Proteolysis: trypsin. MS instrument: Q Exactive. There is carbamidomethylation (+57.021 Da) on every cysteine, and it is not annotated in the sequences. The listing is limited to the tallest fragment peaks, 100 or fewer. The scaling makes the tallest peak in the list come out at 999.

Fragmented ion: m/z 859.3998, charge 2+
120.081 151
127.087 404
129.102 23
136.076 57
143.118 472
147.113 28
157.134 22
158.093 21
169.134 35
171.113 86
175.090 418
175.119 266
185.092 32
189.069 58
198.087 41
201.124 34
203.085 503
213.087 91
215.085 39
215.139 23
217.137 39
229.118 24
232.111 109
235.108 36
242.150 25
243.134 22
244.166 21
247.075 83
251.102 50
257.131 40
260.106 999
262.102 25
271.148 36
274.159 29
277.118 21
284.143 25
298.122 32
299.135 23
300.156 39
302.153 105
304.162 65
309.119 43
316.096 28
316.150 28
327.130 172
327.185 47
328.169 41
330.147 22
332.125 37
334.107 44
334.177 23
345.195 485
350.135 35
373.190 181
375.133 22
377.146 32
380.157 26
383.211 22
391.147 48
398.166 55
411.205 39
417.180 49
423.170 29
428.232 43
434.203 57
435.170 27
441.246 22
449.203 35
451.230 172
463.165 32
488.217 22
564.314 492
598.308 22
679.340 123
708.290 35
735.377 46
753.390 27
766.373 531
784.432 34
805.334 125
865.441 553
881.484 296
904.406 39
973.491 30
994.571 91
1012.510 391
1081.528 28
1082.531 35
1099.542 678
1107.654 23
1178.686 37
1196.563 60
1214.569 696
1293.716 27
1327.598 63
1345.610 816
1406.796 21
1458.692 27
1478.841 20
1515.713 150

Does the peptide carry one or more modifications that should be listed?
Yes, this peptide has deamidation on N6.

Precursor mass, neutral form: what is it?
The value is 1716.785 Da, the product of (m/z − 1.00728) and 2.

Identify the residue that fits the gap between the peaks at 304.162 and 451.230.
The separation is 147.068, consistent with phenylalanine (F) at residue mass 147.068.

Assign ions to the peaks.
F immonium at 120.081, GI-CO internal at 143.118, y1-NH3 at 158.093, GI internal at 171.113, a2 at 175.090, y1 at 175.119, MG internal at 189.069, DI-CO internal at 201.124, b2 at 203.085, DI internal at 229.118, a3 at 232.111, SF internal at 235.108, MN(+0.98) internal at 247.075, b3 at 260.106, FE internal at 277.118, MGI internal at 302.153, y2 at 304.162, MN(+0.98)S-H2O internal at 316.096, SDI internal at 316.150, N(+0.98)SF-H2O internal at 332.125, MN(+0.98)S internal at 334.107, SFV internal at 334.177, a4 at 345.195, N(+0.98)SF internal at 350.135, b4 at 373.190, GIMN(+0.98) internal at 417.180, y3-NH3 at 434.203, N(+0.98)SFV internal at 449.203, y3 at 451.230, y4 at 564.314, y5 at 679.340, y6 at 766.373, y7 at 865.441, y8 at 1012.510, y9-H2O at 1081.528, y9-H2O 13C at 1082.531, y9 at 1099.542, y10-H2O at 1196.563, y10 at 1214.569, y11-H2O at 1327.598, y11 at 1345.610, y12 at 1458.692, y13 at 1515.713

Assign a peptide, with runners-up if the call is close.
  AMGIMN(+0.98)SFVSDIFER 0.99